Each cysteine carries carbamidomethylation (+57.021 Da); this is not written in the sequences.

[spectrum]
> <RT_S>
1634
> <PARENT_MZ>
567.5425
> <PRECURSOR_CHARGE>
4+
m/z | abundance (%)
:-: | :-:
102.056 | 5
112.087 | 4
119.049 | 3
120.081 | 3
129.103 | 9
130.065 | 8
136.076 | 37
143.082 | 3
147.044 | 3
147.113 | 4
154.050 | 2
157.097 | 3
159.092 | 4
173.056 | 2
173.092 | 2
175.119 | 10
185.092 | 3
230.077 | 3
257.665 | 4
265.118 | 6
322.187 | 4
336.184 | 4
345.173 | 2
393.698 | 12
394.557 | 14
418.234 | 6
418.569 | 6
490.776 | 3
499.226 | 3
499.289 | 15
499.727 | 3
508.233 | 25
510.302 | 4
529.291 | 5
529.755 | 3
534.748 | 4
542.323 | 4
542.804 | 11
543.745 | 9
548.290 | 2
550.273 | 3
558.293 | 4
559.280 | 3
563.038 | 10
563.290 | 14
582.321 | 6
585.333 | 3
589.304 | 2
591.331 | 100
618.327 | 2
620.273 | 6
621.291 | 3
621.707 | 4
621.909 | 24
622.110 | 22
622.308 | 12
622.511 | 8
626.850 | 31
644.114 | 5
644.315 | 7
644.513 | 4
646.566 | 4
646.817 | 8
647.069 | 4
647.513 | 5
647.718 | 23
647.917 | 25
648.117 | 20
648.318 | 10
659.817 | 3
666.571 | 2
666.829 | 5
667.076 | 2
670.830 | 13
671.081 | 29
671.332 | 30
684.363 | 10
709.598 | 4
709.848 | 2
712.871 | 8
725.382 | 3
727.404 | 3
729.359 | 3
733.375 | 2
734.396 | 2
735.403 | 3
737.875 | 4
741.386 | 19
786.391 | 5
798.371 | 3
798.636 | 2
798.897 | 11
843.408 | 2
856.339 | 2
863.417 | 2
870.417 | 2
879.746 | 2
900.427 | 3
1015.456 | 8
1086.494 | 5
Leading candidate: RKWAEDGGDAPSPSKRPWAR (99%)
Elemental formula: C99H151N33O29
Matched intensity: 48%
Protein match: Prolyl hydroxylase EGLN2 (EGLN2, Q96KS0)
Taxon: Homo sapiens
Neutral mass: 2266.141 Da
Order not shown by the fragments: R1-A4, P13-R16, P17-A19
Peaks accounted for: 175.119 (y1 +R), 529.291 (y4 +PWA), 499.289 (y8 2+), 542.804 (y9 2+ +S), 591.331 (y10 2+ +P), 394.557 (y10 3+), 626.850 (y11 2+ +A), 418.234 (y11 3+), 684.363 (y12 2+ +D), 712.871 (y13 2+ +G), 741.386 (y14 2+ +G), 798.897 (y15 2+ +D), 863.417 (y16 2+ +E), 542.323 (b4), 336.184 (b5 2+ +E), 786.391 (b6 +D), 393.698 (b6 2+), 843.408 (b7 +G), 900.427 (b8 +G), 1015.456 (b9 +D), 508.233 (b9 2+), 1086.494 (b10 +A), 543.745 (b10 2+), 490.776 (y8-NH3 2+), 582.321 (y10-H2O 2+), 618.327 (y11-NH3 2+), 499.226 (b9-H2O 2+), 499.727 (b9-NH3 2+), 534.748 (b10-H2O 2+), 563.038 (precursor-H2O 4+), 563.290 (precursor-NH3 4+), 157.097 (internal PS-CO), 173.056 (internal DG), 185.092 (internal PS), 230.077 (internal DGG), 102.056 (imm E), 112.087 (imm R-NH3), 159.092 (imm W), 418.569 (y11 3+ isotope)

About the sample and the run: The sample is from Homo sapiens. Conditions of this sample: strain: HEK293T; medium: DMEM with 10% fetal calf serum and 2 mM glutamine; method: Q Exactive, HCD, label-free. Proteins were digested with trypsin. Precursors were fragmented using HCD.